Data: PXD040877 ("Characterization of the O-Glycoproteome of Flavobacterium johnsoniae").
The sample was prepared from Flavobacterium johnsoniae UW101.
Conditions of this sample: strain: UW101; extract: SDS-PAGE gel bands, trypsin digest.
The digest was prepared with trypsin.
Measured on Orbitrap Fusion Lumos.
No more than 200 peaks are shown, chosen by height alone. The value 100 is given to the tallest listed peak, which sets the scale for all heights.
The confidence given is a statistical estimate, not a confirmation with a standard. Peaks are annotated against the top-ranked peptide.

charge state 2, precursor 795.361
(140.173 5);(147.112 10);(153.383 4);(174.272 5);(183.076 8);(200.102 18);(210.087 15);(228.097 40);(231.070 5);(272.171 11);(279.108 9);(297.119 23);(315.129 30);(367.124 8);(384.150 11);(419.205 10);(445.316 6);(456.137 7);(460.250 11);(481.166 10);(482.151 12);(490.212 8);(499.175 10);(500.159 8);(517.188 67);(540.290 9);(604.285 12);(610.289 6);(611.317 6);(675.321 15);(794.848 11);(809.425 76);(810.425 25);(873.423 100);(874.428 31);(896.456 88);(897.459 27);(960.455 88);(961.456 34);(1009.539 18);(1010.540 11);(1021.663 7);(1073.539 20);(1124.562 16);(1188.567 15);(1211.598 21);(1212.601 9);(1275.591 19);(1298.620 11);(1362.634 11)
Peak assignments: 272.17 is y2 +PR | 419.21 is y3 +M[Oxidation] | 604.29 is y5 +GQ | 675.32 is y6 +A | 873.42 is y8 +PT | 960.46 is y9 +S | 1073.54 is y10 +I | 1188.57 is y11 +D | 1275.59 is y12 +S | 1362.63 is y13 +S | 228.10 is b2 +[Delta:H(2)C(2)]-NS | 315.13 is b3 +S | 517.19 is b5 +SD | 540.29 is y5-CH4SO | 809.43 is y8-CH4SO | 896.46 is y9-CH4SO | 1009.54 is y10-CH4SO | 1124.56 is y11-CH4SO | 1211.60 is y12-CH4SO | 210.09 is b2-H2O | 297.12 is b3-H2O | 384.15 is b4-H2O | 499.18 is b5-H2O | 500.16 is b5-NH3 | 200.10 is a2 | 810.43 is y8-CH4SO isotope | 874.43 is y8 isotope | 897.46 is y9-CH4SO isotope | 961.46 is y9 isotope | 1010.54 is y10-CH4SO isotope | 1212.60 is y12-CH4SO isotope
Proposed peptide: [Delta:H(2)C(2)]-NSSSDISPTAGQM[Oxidation]PR
Chance of being right: 0.85
Modifications: an acetaldehyde adduct on the N-terminus and oxidation on M13
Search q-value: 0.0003
Protein: 3-methyl-2-oxobutanoate dehydrogenase (2-methylpropanoyl-transferring) (Fjoh_4512, A5FBA2)